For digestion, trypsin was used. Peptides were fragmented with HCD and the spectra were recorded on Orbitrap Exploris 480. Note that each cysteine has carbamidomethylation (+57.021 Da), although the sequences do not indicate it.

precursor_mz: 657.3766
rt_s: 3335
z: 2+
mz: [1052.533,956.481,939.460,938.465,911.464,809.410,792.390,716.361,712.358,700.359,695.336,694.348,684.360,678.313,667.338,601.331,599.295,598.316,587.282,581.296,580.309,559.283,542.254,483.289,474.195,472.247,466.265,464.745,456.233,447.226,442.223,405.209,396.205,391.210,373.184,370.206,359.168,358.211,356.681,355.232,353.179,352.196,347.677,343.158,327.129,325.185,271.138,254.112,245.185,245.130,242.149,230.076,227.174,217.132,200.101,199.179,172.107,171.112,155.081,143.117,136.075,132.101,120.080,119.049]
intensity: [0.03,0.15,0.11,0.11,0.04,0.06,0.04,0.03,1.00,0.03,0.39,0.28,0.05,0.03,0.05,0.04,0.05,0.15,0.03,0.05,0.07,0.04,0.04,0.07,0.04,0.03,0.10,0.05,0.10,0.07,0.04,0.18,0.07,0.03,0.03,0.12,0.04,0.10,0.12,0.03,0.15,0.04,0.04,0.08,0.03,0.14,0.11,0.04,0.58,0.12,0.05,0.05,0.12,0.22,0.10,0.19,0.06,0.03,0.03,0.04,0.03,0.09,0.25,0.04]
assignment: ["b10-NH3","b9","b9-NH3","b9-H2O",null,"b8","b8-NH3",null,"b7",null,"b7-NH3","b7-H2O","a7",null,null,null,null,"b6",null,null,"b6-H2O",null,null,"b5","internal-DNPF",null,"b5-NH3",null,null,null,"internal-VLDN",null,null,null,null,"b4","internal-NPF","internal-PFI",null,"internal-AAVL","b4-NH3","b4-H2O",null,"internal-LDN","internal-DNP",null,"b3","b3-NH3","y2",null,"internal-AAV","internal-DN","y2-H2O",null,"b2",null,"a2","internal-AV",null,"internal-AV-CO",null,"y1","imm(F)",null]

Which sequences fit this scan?
QAAVLDNPFILL
Estimated probability: 99%
Lower-ranked matches: none found

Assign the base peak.
Assignment for m/z 712.358: b7, i.e. the first 7 residues (QAAVLDN), charge 1+.